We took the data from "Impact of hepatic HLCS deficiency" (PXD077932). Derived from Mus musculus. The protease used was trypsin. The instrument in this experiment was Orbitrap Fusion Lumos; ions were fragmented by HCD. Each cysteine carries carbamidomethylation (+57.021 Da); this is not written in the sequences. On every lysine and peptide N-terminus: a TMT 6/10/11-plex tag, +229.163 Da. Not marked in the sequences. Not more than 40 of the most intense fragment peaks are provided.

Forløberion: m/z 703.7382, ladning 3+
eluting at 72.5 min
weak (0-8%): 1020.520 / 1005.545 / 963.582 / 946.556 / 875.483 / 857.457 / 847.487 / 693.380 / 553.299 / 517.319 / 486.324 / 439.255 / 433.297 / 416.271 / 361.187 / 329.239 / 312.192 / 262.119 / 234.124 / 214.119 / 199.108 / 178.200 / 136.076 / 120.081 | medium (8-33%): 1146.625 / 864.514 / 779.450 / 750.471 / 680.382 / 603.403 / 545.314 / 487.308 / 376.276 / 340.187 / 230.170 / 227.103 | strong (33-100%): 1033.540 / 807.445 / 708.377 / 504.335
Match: VSEYVPEIVNFVQK, 99%
PTMs: only the fixed ones | Monoisotopic mass: 2108.1923 Da | Mass error: +0.2 ppm | Intensity explained: 95% | Bond coverage: 12 of 13 | Protein's organism: Mus musculus | Neutral mass: 2108.193 Da
Ion assignments:
807.445 b5
708.377 b4
1033.540 b7
504.335 y2
603.403 y3
227.103 int(PE)
545.314 b3
376.276 y1
864.514 y5
750.471 y4
230.170 whole tag
779.450 a5
1146.625 b8
680.382 a4
340.187 int(PEI)
487.308 y2-NH3
963.582 y6
199.108 int(PE-CO)
1005.545 a7
329.239 b1
120.081 Imm-F
136.076 Imm-Y
234.124 int(NF-CO)
361.187 int(VNF)
486.324 y2-H2O
946.556 y6-NH3
214.119 int(VN)
262.119 int(NF)
517.319 a3
553.299 int(PEIVN)
416.271 b2
439.255 int(VPEI)